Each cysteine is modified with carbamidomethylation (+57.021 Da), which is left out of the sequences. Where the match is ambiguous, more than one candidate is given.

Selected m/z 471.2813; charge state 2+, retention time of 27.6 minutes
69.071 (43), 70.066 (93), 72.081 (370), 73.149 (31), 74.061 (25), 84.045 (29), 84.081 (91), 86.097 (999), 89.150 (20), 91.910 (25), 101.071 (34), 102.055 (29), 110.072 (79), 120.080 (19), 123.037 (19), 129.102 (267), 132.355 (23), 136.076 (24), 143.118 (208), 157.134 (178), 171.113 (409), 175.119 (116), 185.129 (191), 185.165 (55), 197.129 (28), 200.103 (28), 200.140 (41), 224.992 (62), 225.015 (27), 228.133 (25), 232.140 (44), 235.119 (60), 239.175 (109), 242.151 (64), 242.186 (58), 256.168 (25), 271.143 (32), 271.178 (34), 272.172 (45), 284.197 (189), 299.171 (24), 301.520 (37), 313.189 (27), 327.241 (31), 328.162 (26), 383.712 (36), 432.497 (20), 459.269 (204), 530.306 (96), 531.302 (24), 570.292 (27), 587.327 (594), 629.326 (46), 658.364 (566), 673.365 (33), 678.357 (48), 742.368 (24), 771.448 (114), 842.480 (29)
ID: VAIAGAGAVGR - 0.99
Precursor mass error: +2.8 ppm; Share of listed intensity explained: 72%; Protein: TrkA family potassium uptake protein (OGH68_28045, A0ABY6ID56); Residues: 3-13; Organism: Streptomyces peucetius
Peak identities: 72.081 [immonium V], 86.097 [immonium L/I], 143.118 [a2], 157.134 [int AI-CO], 171.113 [b2], 175.119 [y1], 185.129 [int AI], 200.103 [int AGA], 228.133 [int GAV], 232.140 [y2], 242.151 [int IAG], 256.168 [int AIA], 284.197 [b3], 299.171 [int AGAV], 313.189 [int AIAG], 459.269 [y5], 530.306 [y6], 587.327 [y7], 658.364 [y8], 771.448 [y9], 842.480 [y10]

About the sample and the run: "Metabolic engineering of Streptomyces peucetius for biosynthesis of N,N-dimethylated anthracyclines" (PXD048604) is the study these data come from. The sample was taken from Streptomyces peucetius subsp. caesius. Digestion: trypsin. Fragment spectra were generated by HCD and measured on Q Exactive HF.